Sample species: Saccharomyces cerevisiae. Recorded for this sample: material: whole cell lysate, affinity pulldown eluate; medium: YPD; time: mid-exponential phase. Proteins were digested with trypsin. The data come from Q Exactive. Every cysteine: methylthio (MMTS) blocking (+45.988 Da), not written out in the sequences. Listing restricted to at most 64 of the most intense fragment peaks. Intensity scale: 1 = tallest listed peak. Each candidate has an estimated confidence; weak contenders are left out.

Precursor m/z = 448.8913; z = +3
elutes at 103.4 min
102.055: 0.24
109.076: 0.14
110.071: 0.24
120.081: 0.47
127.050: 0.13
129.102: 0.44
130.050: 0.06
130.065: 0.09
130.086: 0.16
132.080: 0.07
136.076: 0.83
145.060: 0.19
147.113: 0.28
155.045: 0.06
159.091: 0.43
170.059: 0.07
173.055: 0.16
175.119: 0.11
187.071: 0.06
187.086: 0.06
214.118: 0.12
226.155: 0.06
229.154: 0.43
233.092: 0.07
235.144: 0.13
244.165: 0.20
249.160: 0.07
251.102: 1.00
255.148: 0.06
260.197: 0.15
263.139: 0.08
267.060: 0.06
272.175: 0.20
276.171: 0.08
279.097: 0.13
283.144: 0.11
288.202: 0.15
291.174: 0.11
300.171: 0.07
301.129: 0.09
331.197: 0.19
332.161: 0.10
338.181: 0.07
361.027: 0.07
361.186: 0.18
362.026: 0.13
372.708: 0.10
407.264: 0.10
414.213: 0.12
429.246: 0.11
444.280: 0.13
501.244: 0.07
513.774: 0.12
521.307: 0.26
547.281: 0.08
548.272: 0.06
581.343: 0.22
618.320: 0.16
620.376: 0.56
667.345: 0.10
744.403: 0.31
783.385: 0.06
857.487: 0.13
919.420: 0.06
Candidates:
- DGEWLYHISPK (prob. 99%)
Elemental formula: C63H89N15O18; Calculated monoisotopic mass: 1343.6510 Da; Mass error: +0.8 ppm; Intensity explained: 45%; Bonds covered: 8 of 10; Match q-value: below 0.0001; From protein: Phosphomevalonate kinase (ERG8, P24521); Species: Saccharomyces cerevisiae; Precursor neutral mass: 1343.652 Da
Annotated peaks: 102.055: imm(E); 110.071: imm(H); 129.102: y1-H2O; 130.086: y1-NH3; 136.076: imm(Y); 145.060: a2; 147.113: y1; 155.045: b2-H2O; 159.091: imm(W); 173.055: b2; 226.155: y2-H2O; 244.165: y2; 291.174: y5^2+; 331.197: y3; 338.181: int HIS; 372.708: y6^2+; 414.213: int LYH; 429.246: y7^2+; 444.280: y4; 501.244: int YHIS; 513.774: y8-NH3^2+; 581.343: y5; 744.403: y6; 857.487: y7